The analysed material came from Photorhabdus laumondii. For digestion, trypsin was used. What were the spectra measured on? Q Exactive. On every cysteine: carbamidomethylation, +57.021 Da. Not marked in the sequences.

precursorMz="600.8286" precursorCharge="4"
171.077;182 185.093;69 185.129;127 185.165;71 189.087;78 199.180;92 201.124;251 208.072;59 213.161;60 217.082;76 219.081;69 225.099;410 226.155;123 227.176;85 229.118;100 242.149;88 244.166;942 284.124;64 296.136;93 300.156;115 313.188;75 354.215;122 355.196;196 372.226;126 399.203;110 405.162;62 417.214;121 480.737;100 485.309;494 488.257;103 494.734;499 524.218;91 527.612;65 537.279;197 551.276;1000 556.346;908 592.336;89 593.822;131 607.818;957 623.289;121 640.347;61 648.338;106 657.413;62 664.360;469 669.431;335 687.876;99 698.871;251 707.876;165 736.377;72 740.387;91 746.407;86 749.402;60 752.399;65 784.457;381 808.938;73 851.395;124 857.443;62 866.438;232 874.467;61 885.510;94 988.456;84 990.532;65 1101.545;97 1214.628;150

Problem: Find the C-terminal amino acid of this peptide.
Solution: Lysine, written K.

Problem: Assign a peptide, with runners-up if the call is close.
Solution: SHANNVLDHLIISTTDLALQPK (prob. 0.99)

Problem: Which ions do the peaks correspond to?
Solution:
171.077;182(int. ST-H2O) 185.093;69(?) 185.129;127(int. LA) 185.165;71(int. VL-CO) 189.087;78(int. ST) 199.180;92(int. LI-CO) 201.124;251(int. IS) 208.072;59(?) 213.161;60(int. VL) 217.082;76(int. TD) 219.081;69(?) 225.099;410(b2) 226.155;123(y2-H2O) 227.176;85(int. LI) 229.118;100(int. LD) 242.149;88(int. LQ) 244.166;942(y2) 284.124;64(?) 296.136;93(b3) 300.156;115(int. DLA) 313.188;75(int. ALQ) 354.215;122(y3-H2O) 355.196;196(y3-NH3) 372.226;126(y3) 399.203;110(int. ANNV) 405.162;62(int. STTD) 417.214;121(?) 480.737;100(?) 485.309;494(y4) 488.257;103(?) 494.734;499(b9++) 524.218;91(b5) 527.612;65(?) 537.279;197(?) 551.276;1000(b10++) 556.346;908(y5) 592.336;89(?) 593.822;131(?) 607.818;957(b11++) 623.289;121(b6) 640.347;61(?) 648.338;106(?) 657.413;62(?) 664.360;469(b12++) 669.431;335(y6) 687.876;99(?) 698.871;251(b13-H2O++) 707.876;165(b13++) 736.377;72(b7) 740.387;91(?) 746.407;86(?) 749.402;60(b14-H2O++) 752.399;65(?) 784.457;381(y7) 808.938;73(?) 851.395;124(b8) 857.443;62(?) 866.438;232(b16++) 874.467;61(?) 885.510;94(y8) 988.456;84(b9) 990.532;65(?) 1101.545;97(b10) 1214.628;150(b11)